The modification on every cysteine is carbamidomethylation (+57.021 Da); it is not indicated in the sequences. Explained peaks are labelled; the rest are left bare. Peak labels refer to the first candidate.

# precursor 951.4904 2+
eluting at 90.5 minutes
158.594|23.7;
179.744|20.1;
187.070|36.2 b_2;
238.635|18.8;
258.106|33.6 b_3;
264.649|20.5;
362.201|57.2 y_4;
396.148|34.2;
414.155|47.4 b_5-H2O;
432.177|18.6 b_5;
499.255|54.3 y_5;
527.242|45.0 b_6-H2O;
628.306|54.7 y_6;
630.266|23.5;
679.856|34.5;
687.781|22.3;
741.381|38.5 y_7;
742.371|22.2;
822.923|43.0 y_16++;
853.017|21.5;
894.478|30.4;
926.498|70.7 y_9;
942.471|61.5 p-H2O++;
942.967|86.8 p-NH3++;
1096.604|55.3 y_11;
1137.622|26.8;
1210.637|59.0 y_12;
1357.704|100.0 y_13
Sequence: DAASSIFNGIGKIEHGASK, near certain, 99%
Modifications: none | Monoisotopic mass: 1900.9643 Da | Precursor mass error: +1.0 ppm | Backbone bonds with an ion: 11 of 18 | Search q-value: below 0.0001 | Observed mass: 1900.966 Da

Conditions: The sample was taken from Bacillus atrophaeus ATCC 9372. The sample: strain: ATCC 9372; material: spores; extract: SDS-PAGE single band, trypsin digest. The protease here was trypsin. Measured on Q Exactive HF.